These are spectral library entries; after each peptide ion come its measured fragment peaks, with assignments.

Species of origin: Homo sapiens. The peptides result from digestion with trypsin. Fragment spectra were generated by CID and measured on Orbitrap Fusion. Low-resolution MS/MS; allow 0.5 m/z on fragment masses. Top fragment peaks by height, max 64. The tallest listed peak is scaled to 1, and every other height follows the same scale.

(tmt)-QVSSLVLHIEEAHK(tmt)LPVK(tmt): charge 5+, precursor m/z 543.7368
230.1 0.08
251.0 0.11
286.8 0.14
340.6 0.11
343.4 0.08 [y4++]
358.2 0.09 [b1+]
363.8 0.11
372.7 0.20
376.3 0.27 [y1+]
391.2 0.09
394.3 0.10
417.8 0.70
440.6 0.17
447.2 0.08
469.3 0.25
471.3 0.12
493.5 0.15
503.8 0.18
508.4 0.51
509.8 0.08
512.5 0.13
513.2 0.12
519.0 0.10
521.8 0.15
525.9 0.25
528.6 0.11
529.7 0.17
530.5 0.10
533.7 0.09
535.0 0.25
536.0 0.08
536.9 1.00
537.7 0.07
560.7 0.10
569.5 0.09
572.4 0.78 [y3+]
573.3 0.20 [y3+ 13C]
585.4 0.08
587.3 0.59 [y11+++]
588.1 0.10
604.2 0.16 [b9++]
613.3 0.07 [b4-H2O+]
614.3 0.08 [b4-NH3+]
624.9 0.58 [y12+++]
625.6 0.10
631.4 0.12 [b4+]
642.9 0.08
658.1 0.53 [y13+++]
677.7 0.10
689.5 0.10
700.5 0.08
715.6 0.18
716.2 0.09
719.4 0.07
724.6 0.11
733.1 0.38 [b11++]
733.8 0.11
736.6 0.12
744.4 0.24 [b5+]
745.6 0.10 [b5+ 13C]
768.7 0.11 [b12++]
843.6 0.18 [b6+]
844.6 0.10 [b6+ 13C]
956.6 0.09 [b7+]
Confidence in the match: 99%

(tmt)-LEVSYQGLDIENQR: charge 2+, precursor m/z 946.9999
343.2 0.11 [b1+]
376.2 0.06
400.2 0.05 [y3-NH3+]
417.2 0.15 [y3+]
472.3 0.25 [b2+]
546.4 0.05 [y4+]
571.5 0.18 [b3+]
588.3 0.17
589.2 0.08
612.3 0.07
628.3 0.05
658.5 0.13 [b4+]
659.4 1.00 [y5+]
660.3 0.10 [y5+ 13C]
669.5 0.09
750.6 0.05
751.7 0.05
774.2 0.06 [y6+]
803.5 0.05 [b5-H2O+]
821.5 0.16 [b5+]
831.5 0.12
838.5 0.08
863.5 0.63
887.5 0.05 [y7+]
888.4 0.11
893.4 0.06
896.9 0.05
900.7 0.05
905.4 0.10
907.2 0.07
911.6 0.07
915.3 0.08
916.4 0.09
921.3 0.07
926.1 0.11
928.8 0.24
931.7 0.07
937.8 0.59 [p-H2O++]
938.5 0.24
1006.6 0.12 [b7+]
1046.4 0.05
1055.5 0.06 [y9-NH3+]
1117.6 0.06
1119.8 0.09
1223.5 0.05
1233.7 0.05
1234.7 0.79 [b9+]
1235.6 0.27 [y10+]
1236.8 0.07
1281.5 0.05
1287.5 0.06
1304.6 0.10 [y11-H2O+]
1305.6 0.08
1322.6 0.30 [y11+]
1347.8 0.06 [b10+]
1421.7 0.17 [y12+]
1476.8 0.15 [b11+]
1477.9 0.07 [b11+ 13C]
1550.8 0.20 [y13+]
1590.7 0.05 [b12+]
1663.9 0.06
1735.0 0.06
1735.9 0.10
1736.9 0.10
Confidence in the match: 99%

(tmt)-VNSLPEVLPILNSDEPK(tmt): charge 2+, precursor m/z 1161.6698
376.3 0.11 [y1+]
443.3 0.12 [b2+]
473.3 0.64 [y2+]
500.3 0.11
502.3 0.22 [a3+]
530.3 0.29 [b3+]
531.4 0.11 [b3+ 13C]
584.4 0.22 [y3-H2O+]
585.3 0.27 [y3-NH3+]
602.4 0.37 [y3+]
603.1 0.09
615.3 0.21
625.4 0.28 [b4-H2O+]
643.4 0.72 [b4+]
644.4 0.23 [b4+ 13C]
740.5 0.12 [b5+]
841.5 0.09 [a6+]
869.5 0.41 [b6+]
918.4 0.17 [y6+]
968.7 0.41 [b7+]
969.7 0.29 [b7+ 13C]
982.6 0.16
1021.4 0.10
1031.3 0.21
1040.8 0.17
1060.8 0.13
1081.7 0.96 [b8+]
1082.6 0.52 [b8+ 13C]
1083.6 0.09
1124.5 0.11
1130.4 0.14
1131.2 0.09
1142.0 0.18
1145.2 0.10
1149.4 0.40
1152.8 0.14 [p-H2O++]
1153.7 0.19
1177.0 0.12
1195.4 0.11
1200.9 0.12
1212.2 0.09
1215.6 0.13
1241.7 1.00 [y9+]
1242.7 0.58 [y9+ 13C]
1290.2 0.16
1291.8 0.18 [b10+]
1348.0 0.12
1354.9 0.41 [y10+]
1355.8 0.27 [y10+ 13C]
1394.9 0.09
1398.4 0.10
1425.4 0.09
1437.1 0.12
1445.1 0.10
1453.8 0.16 [y11+]
1523.2 0.11
1547.3 0.09
1680.0 0.79 [y13+]
1681.0 0.75 [y13+ 13C]
1682.1 0.10
1721.1 0.44 [b14+]
1722.0 0.28 [b14+ 13C]
1849.9 0.13 [b15+]
1851.1 0.22
Confidence in the match: 99%

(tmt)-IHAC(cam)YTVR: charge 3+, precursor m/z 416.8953
175.2 0.12 [y1+]
215.1 0.08
226.8 0.24
230.1 0.30
231.2 0.10
232.2 0.16
240.7 0.72 [b2++]
273.2 0.23
274.1 0.08
276.3 0.21 [b3++]
284.9 0.08
310.6 0.15
315.2 0.14 [a1+]
332.1 0.08
340.7 0.22
342.2 0.26
343.1 0.40 [b1+]
349.8 0.12 [y5++]
356.2 0.33 [b4++]
359.1 0.10
375.2 0.28 [y3+]
376.3 0.21
377.2 0.07
378.8 0.08
379.6 0.15
385.3 0.28 [y6++]
386.5 0.14
392.9 0.09
395.2 0.17
395.9 0.36
396.6 0.21
399.4 0.15
402.1 0.22
403.2 0.22
404.0 0.10
405.4 0.13
406.7 0.15
407.6 0.16
408.4 0.32
411.1 0.56 [p-H2O+++]
411.9 0.21
424.1 0.11
433.5 0.08
436.8 0.08
446.3 0.13
452.2 0.09
463.0 0.10
479.3 0.24
480.4 1.00 [b2+]
481.3 0.19 [b2+ 13C]
488.4 0.09 [b6++]
490.2 0.13
538.3 0.89 [y4+]
546.0 0.71
547.0 0.27
548.0 0.08
551.4 0.17 [b3+]
674.5 0.12
675.5 0.25
677.4 0.14
678.5 0.09
698.3 0.28 [y5+]
699.3 0.08 [y5+ 13C]
769.3 0.13 [y6+]
Confidence in the match: 99%